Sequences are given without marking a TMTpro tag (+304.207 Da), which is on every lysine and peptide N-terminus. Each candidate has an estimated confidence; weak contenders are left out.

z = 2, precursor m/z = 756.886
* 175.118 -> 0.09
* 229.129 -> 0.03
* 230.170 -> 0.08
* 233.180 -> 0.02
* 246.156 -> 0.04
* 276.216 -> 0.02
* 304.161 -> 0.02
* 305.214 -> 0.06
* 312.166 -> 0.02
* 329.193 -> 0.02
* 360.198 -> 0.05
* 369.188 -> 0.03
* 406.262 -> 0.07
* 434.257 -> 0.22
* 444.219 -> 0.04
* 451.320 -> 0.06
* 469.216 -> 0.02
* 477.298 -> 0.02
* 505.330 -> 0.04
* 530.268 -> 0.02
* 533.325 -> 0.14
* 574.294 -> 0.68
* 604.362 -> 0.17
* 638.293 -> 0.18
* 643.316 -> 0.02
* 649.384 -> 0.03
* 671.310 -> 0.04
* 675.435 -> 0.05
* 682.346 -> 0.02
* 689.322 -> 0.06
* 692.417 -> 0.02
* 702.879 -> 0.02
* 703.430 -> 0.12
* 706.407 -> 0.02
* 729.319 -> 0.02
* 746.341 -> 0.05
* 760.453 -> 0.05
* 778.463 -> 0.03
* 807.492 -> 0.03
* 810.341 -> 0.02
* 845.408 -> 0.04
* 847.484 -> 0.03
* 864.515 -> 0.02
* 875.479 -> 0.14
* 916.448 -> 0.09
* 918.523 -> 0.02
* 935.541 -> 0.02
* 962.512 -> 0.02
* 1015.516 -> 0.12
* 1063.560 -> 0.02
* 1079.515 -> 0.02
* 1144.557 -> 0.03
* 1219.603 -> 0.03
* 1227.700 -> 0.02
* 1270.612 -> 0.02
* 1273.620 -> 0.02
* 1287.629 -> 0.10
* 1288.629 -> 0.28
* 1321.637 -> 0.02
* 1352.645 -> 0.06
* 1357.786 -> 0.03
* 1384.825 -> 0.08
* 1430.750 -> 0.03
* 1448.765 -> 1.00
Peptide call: EVAVGDSTGM(+15.99)AR
Match confidence: very strong
PTMs: oxidation on M10 | Share of listed intensity explained: 51% | Cleavages seen: 10 of 11 | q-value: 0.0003 | Protein's organism: Mus musculus | Observed mass: 1511.757 Da | Order not shown by the fragments: G9-M10
Fragment matches: y1 (175.118), y2-NH3 (229.129), y2 (246.156), tag ion (305.214), y3-CH4SO (329.193), a1 (406.262), b1 (434.257), a2 (505.330), b2 (533.325), y6-CH4SO (574.294), b3 (604.362), y6 (638.293), a4 (675.435), y7-CH4SO (689.322), b4 (703.430), y8-CH4SO (746.341), b5 (760.453), y8 (810.341), y9-CH4SO (845.408), a6 (847.484), b6 (875.479), y10-CH4SO (916.448), b7 (962.512), y11-CH4SO (1015.516), b8 (1063.560), y11 (1079.515)

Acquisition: The biological material was derived from Mus musculus. Recorded for this sample: strain: C57BL/6J; genotype: wild type; mixed in run: ages 6, 15, 24 and 30 months. Proteins were subjected to digestion with trypsin. Tandem mass spectra were obtained on Orbitrap Fusion Lumos.